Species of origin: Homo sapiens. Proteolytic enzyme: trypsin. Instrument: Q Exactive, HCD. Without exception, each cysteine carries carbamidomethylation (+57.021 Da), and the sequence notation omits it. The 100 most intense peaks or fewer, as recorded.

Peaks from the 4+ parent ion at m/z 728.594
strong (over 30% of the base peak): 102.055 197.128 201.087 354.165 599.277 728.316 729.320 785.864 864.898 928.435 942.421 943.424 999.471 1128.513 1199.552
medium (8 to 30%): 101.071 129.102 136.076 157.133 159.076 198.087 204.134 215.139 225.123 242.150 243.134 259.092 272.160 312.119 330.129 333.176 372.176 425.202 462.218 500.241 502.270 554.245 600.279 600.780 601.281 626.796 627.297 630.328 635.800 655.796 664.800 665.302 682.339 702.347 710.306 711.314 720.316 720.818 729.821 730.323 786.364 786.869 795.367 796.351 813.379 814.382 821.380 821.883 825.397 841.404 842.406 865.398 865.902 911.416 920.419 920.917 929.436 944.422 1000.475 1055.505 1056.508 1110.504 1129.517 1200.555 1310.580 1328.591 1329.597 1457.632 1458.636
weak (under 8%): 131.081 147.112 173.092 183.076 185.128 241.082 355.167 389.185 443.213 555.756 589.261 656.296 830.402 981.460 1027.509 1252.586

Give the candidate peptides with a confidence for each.
[Gln->pyro-Glu]-QLEAEKMELQSALEEAEASLEHEEGK
Estimated confidence: 0.99
Other candidates: none found

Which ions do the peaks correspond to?
ion	m/z
y_1	147.11
y_2	204.13
y_3	333.18
y_4	462.22
y_5	599.28
y_7	841.40
y_8	928.44
y_9	999.47
y_9(2+)	500.24
y_10	1128.51
y_11	1199.55
y_12	1328.59
y_12(2+)	664.80
y_13	1457.63
y_14(2+)	785.86
y_15(2+)	821.38
y_16(2+)	864.90
b_2	225.12
b_3	354.17
b_4	425.20
b_5	554.25
b_6	682.34
b_7	813.38
b_8	942.42
b_9	1055.51
b_11(2+)	635.80
y_1-H2O	129.10
y_6-H2O	710.31
y_8-NH3	911.42
y_9-H2O	981.46
y_10-H2O	1110.50
y_10-H2O(2+)	555.76
y_12-H2O	1310.58
y_12-H2O(2+)	655.80
y_13-H2O(2+)	720.32
y_17-NH3(2+)	920.42
b_7-H2O	795.37
b_7-NH3	796.35
b_11-H2O	1252.59
b_11-H2O(2+)	626.80
a_2	197.13
a_9	1027.51
SA-CO internal	131.08
AL-CO internal	157.13
SA internal	159.08
EA-CO internal	173.09
EA-H2O internal	183.08
AL internal	185.13
EA internal	201.09
LE-CO internal	215.14
EE-H2O internal	241.08
LQ internal	242.15
LE internal	243.13
EE internal	259.09
SAL internal	272.16
EAE-H2O internal	312.12
EAE internal	330.13
LEE internal	372.18
EKM internal	389.19
LEAE internal	443.21
KMEL internal	502.27
Q immonium	101.07
E immonium	102.06
b_3 M+1	355.17
y_5 M+1	600.28
y_5 M+2	601.28
b_11-H2O(2+) M+1	627.30
y_12-H2O(2+) M+1	656.30
y_12(2+) M+1	665.30
y_6-H2O M+1	711.31
y_13-H2O(2+) M+1	720.82
y_14(2+) M+1	786.36
y_14(2+) M+2	786.87
b_7 M+1	814.38
y_15(2+) M+1	821.88
y_7 M+1	842.41
y_16(2+) M+1	865.40
y_16(2+) M+2	865.90
y_17-NH3(2+) M+1	920.92
y_8 M+1	929.44
b_8 M+1	943.42
b_8 M+2	944.42
y_9 M+1	1000.48
b_9 M+1	1056.51
y_10 M+1	1129.52
y_11 M+1	1200.56
y_12 M+1	1329.60
y_13 M+1	1458.64